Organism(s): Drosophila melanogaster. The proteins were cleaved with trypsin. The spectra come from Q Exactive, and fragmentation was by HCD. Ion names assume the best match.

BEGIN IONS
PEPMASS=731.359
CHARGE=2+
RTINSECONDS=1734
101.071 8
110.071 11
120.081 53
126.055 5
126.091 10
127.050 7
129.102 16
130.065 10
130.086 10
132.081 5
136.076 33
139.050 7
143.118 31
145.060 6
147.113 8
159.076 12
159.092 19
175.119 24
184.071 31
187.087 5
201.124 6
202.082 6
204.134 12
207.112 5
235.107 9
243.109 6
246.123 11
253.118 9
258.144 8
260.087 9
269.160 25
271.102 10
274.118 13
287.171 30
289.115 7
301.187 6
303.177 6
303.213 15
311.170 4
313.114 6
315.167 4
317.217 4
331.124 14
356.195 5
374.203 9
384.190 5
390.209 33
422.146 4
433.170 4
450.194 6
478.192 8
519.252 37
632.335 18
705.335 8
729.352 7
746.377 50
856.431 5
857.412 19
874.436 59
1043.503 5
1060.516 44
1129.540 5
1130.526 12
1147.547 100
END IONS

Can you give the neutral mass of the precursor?
In daltons, 1460.703, from (m/z − 1.00728) × 2.

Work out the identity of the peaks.
175.12: y1 +R
303.18: y2 +Q
390.21: y3 +S
519.25: y4 +E
632.34: y5 +I
746.38: y6 +N
874.44: y7 +Q
1060.52: y8 +W
1147.55: y9 +S
145.06: b2 +GS
202.08: b3 +G
315.17: b4 +I
729.35: y6-17
856.43: y7-18
857.41: y7-17
1129.54: y9-18
1130.53: y9-17
127.05: b2-18
184.07: b3-18
384.19: b5-18
287.17: a4
201.12: internal IS
243.11: internal QN
246.12: internal SW-28
258.14: internal SGI
274.12: internal SW
356.20: internal QNI
101.07: Q immonium
159.09: W immonium

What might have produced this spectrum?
{"GSGISWQNIESQR": 0.99}